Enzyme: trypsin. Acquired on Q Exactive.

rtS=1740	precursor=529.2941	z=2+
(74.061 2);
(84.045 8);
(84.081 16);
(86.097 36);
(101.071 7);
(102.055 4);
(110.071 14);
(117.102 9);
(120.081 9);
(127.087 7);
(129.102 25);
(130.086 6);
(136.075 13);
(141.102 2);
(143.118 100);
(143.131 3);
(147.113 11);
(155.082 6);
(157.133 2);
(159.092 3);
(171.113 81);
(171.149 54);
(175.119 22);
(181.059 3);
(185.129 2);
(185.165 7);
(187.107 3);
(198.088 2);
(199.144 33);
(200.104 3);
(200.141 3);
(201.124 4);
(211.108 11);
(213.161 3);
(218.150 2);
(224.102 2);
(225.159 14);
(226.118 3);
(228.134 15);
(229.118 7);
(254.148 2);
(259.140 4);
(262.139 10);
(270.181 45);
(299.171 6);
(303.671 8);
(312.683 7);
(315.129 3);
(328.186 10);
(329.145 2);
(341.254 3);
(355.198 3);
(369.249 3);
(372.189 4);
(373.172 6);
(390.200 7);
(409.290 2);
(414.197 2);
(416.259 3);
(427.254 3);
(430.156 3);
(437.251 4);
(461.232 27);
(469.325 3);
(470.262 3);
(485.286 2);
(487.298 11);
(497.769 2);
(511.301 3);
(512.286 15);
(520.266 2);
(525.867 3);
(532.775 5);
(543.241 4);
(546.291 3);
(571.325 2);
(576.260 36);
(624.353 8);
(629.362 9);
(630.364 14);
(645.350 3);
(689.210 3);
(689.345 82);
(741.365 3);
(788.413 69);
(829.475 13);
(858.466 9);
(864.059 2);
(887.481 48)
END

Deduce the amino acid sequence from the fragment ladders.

For the precursor at m/z 529.2941 in charge state 2+, the neutral mass is 1056.574 Da.

y ions: C-terminus first, starting mass water plus a proton (19.018):
y1 147.113: +128.095 = K
y2 262.139: +115.026 = D
y3 390.200: +128.061 = Q
y4 461.232: +71.032 = A
y5 576.260: +115.028 = D
y6 689.345: +113.085 = L/I
y7 788.413: +99.068 = V
y8 887.481: +99.068 = V
Last y -> MH+ (whole peptide): 170.10 = possibly A + V, or G + L/I

b series, read from the N-terminus, beginning at a proton (1.007):
b2 171.113: +170.106 = possibly A + V, or G + L/I
b3 270.181: +99.068 = V
b4 369.249: +99.068 = V

What the steps support is [170.106]VVLDAQDK; they leave the rest open. Any L could be I.

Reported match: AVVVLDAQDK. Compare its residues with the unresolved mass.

Gap 170.106 -> AV (170.106)
Peptide mass: 1056.582 Da (calculated).

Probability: 90%
Labelled peaks: 84.045 [immonium Q-NH3] | 84.081 [immonium K-NH3] | 86.097 [immonium L/I] | 101.071 [immonium Q] | 129.102 [y1-H2O+] | 130.086 [y1-NH3+] | 143.118 [a2+] | 147.113 [y1+] | 171.113 [b2+] | 171.149 [internal VV-CO] | 185.165 [internal VL-CO] | 199.144 [internal VV] | 200.104 [internal AQ] | 201.124 [internal LD-CO] | 213.161 [internal VL] | 229.118 [internal LD] | 262.139 [y2+] | 270.181 [b3+] | 315.129 [internal DAQ] | 328.186 [internal VLD] | 341.254 [a4+] | 369.249 [b4+] | 372.189 [y3-H2O+] | 373.172 [y3-NH3+] | 390.200 [y3+] | 427.254 [internal VVLD] | 430.156 [internal DAQD] | 461.232 [y4+] | 576.260 [y5+] | 689.345 [y6+] | 788.413 [y7+] | 887.481 [y8+]
Probably mixed in: VQALVDNVAK (2+, m/z 528.81): 218.150 [y2+] | 228.134 [b2+] | 299.171 [b3+] | 546.291 [y5+] | 645.350 [y6+] | 829.475 [y8+]